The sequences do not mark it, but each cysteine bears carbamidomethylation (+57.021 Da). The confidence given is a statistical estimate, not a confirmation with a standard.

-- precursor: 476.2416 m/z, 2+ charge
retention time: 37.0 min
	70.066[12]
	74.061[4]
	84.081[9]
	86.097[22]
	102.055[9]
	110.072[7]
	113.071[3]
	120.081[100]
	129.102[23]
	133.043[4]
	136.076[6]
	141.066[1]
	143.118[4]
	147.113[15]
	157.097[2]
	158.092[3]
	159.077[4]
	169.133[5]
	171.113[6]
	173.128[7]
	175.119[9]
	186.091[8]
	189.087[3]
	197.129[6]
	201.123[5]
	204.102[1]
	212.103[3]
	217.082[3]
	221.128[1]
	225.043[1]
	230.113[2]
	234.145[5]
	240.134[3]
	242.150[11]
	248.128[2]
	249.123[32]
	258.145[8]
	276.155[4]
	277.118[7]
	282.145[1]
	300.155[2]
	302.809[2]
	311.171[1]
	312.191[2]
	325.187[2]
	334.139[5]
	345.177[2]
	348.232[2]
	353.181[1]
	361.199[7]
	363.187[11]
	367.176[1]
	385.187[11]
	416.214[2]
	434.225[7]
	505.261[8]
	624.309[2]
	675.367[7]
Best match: FEGLAASEK
Posterior probability: 0.99
Modified residues: none | Formula: C42H66N10O15 | Precursor error: -2.4 ppm | Share of listed intensity explained: 71% | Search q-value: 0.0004 | Source protein: Actin-binding protein (ABP1, P15891) | Location: 359-367 | Residues the ladder does not order: F1-E2
Peak annotations: 84.081 Imm-K-NH3, 86.097 Imm-L/I, 102.055 Imm-E, 120.081 Imm-F, 129.102 y1-H2O, 141.066 int AS-H2O, 143.118 int GL-CO, 147.113 y1, 159.077 int AS, 171.113 int GL, 189.087 int SE-CO, 212.103 int AAS-H2O, 217.082 int SE, 230.113 int AAS, 242.150 int GLA, 249.123 a2, 258.145 y2-H2O, 276.155 y2, 277.118 b2, 282.145 int EGL-H2O, 300.155 int EGL, 334.139 b3, 345.177 y3-H2O, 363.187 y3, 416.214 y4-H2O, 434.225 y4, 505.261 y5, 675.367 y7

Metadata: The sample analysed here came from Saccharomyces cerevisiae. Conditions of this sample: medium: YPD. Cleaved with trypsin. Source instrument: Q Exactive HF.